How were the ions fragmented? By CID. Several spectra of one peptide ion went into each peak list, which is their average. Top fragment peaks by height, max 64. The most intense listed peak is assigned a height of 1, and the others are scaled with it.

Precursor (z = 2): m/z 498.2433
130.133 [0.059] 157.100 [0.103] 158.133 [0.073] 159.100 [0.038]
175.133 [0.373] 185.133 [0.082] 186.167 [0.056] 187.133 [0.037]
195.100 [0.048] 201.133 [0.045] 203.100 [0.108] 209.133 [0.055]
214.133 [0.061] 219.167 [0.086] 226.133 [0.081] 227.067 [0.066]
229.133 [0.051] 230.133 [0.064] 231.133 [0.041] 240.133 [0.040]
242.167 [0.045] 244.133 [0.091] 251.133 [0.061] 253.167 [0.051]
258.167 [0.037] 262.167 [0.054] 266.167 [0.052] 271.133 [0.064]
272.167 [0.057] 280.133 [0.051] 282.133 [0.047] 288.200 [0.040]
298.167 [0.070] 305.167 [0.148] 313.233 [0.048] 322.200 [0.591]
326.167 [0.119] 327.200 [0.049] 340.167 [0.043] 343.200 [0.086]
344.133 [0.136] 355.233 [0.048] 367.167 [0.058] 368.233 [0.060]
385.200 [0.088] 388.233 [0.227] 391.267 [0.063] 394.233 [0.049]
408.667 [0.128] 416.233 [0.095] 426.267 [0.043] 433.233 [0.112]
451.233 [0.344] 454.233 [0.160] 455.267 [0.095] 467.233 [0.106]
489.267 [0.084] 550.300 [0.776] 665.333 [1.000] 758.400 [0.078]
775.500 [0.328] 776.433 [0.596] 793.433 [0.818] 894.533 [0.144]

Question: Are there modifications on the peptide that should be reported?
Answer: Nope.

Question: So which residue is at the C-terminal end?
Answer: Arginine (R).

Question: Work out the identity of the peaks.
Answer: 665.333 -> y5+, 550.300 -> y4+, 322.200 -> y2+, 451.233 -> y3+, 305.167 -> y2-NH3+, 433.233 -> y3-H2O+, 203.100 -> b2+

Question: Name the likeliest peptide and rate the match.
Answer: TTQDVEFR
ID confidence: 0.99

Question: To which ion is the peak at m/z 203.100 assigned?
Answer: The peak at m/z 203.100 is the ion b2+, which here means the first 2 residues (TT), charge 1+.

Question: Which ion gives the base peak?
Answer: m/z 665.333 is y5+: the last 5 residues (DVEFR), charge 1+.

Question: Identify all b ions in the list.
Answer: b2.

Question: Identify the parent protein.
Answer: Cytochrome P450 2C70 (Cyp2c70, P19225), residues 369 to 376.